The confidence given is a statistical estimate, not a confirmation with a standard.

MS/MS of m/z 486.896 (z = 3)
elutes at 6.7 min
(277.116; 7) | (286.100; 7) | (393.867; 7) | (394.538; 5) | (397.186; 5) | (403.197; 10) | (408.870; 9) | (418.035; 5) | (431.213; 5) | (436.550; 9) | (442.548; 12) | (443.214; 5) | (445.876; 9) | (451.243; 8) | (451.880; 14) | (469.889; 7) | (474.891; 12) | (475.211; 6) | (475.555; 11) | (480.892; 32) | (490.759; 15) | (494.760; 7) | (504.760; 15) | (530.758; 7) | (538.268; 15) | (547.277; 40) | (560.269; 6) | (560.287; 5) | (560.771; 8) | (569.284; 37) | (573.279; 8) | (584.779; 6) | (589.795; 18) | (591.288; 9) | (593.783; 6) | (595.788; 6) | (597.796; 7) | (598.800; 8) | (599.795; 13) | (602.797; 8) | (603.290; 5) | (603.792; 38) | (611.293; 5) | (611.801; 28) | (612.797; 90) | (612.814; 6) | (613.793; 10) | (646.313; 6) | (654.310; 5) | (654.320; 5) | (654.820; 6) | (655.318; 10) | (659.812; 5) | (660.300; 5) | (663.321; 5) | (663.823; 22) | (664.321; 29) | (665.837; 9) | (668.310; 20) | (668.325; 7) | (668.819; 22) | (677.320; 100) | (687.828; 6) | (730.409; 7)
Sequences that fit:
1. MEGRKKMFESES | confident, 99%
Molecular formula: C60H99N17O21S2; Theoretical neutral mass: 1457.6643 Da; Intensity explained: 48%; Bonds covered: 7 of 11; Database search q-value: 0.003; Residues whose order the peaks leave open: G3-K6, M7-F8
Identified fragments: 443.214 is y11^3 | 480.892 is precursor-H2O^3 | 504.760 is b8^2 | 560.269 is b9-H2O^2 | 560.771 is b9-NH3^2 | 569.284 is b9^2 | 591.288 is y10-NH3^2 | 599.795 is y10^2 | 603.792 is b10-H2O^2 | 612.797 is b10^2 | 655.318 is y11-H2O^2 | 664.321 is y11^2 | 668.310 is b11-H2O^2 | 677.320 is b11^2 | 730.409 is b6

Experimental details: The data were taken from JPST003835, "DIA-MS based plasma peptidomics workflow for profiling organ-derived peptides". The sample is from Mus musculus. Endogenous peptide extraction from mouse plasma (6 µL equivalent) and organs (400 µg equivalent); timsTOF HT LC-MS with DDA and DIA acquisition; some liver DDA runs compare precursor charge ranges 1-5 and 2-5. Recorded for this sample: material: muscle; extract: endogenous peptide extract. Digestion enzyme: none used. The mass spectrometer used for acquisition was timsTOF HT.